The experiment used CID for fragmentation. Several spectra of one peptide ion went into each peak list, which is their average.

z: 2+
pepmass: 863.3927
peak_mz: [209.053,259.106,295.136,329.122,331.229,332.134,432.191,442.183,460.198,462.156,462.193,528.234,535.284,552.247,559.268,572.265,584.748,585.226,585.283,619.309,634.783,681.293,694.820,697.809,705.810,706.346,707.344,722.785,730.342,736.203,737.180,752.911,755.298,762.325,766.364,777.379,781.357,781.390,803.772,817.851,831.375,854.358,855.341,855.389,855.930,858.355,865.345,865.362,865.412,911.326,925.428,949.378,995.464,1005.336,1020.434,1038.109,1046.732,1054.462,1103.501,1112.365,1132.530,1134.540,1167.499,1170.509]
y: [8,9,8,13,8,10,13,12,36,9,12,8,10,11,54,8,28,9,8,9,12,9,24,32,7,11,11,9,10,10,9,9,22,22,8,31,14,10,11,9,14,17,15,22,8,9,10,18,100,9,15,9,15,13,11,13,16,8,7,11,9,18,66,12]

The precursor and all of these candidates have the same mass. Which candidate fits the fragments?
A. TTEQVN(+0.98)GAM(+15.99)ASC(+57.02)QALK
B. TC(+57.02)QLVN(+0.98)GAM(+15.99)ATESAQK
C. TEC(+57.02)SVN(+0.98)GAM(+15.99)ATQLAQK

A, which is TTEQVN(+0.98)GAM(+15.99)ASC(+57.02)QALK. b and y ion matches: 13 for A, 0 for B and 0 for C.

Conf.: 99%
Assignments: y3 +ALK at 331.229 | y5 +C(+57.02)Q at 619.309 | y6 +S at 706.346 | y7 +A at 777.379 | y9 +AM(+15.99) at 995.464 | y11 +N(+0.98)G at 1167.499 | y13++ +QV at 697.809 | y14++ +E at 762.325 | b3 +TTE at 332.134 | b4 +Q at 460.198 | b5 +V at 559.268 | b9 at 949.378 | b10 +A at 1020.434 | y11-CH4SO at 1103.501 | y14-CH4SO++ at 730.342 | b4-H2O at 442.183 | precursor-CH4SO++ at 831.375 | precursor-H2O++ at 854.358